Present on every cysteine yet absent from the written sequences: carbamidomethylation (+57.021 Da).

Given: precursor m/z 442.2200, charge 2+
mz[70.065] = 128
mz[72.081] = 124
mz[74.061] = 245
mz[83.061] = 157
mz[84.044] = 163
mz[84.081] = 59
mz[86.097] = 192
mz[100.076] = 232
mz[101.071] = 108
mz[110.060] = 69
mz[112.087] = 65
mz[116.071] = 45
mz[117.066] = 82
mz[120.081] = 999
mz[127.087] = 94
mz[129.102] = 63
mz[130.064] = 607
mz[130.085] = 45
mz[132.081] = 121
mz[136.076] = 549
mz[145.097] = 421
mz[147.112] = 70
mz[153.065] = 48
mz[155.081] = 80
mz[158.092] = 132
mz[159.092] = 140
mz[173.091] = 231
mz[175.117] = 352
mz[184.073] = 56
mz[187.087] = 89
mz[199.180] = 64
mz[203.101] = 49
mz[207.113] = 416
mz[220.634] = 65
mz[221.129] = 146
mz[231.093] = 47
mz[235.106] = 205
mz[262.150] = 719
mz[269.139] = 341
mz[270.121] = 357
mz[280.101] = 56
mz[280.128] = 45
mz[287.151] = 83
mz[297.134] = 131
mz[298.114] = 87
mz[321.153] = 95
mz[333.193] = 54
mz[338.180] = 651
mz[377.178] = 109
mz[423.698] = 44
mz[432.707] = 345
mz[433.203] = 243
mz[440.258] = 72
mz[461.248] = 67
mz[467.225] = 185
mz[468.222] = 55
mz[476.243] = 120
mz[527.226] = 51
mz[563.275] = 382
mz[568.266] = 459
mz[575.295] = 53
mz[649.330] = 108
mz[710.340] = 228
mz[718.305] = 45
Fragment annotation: Imm-V = 72.08; Imm-T = 74.06; Imm-R-NH3 = 112.09; Imm-F = 120.08; a2 = 145.10; b2-H2O = 155.08; y1-NH3 = 158.09; b2 = 173.09; y1 = 175.12; y2 = 262.15; y3 = 377.18; p-H2O(2+) = 432.71; p-NH3(2+) = 433.20; y4 = 476.24; y5 = 563.28; y6 = 710.34
Best match: ATFSVDSR as its M+1 isotope - 0.90
Elemental formula: C37H59N11O14
Share of listed intensity explained: 40%
Order not shown by the fragments: A1-T2

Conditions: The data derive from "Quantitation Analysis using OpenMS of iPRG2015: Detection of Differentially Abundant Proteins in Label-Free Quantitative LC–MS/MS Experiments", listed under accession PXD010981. Species of origin: Saccharomyces cerevisiae. The sample: strain: S288c (ATCC 204508); material: tryptic digest of whole cells with spiked-in protein digests; spike-in mixture: sample 1. Digested with trypsin. Instrument used: Q Exactive. Fragmentation used: HCD.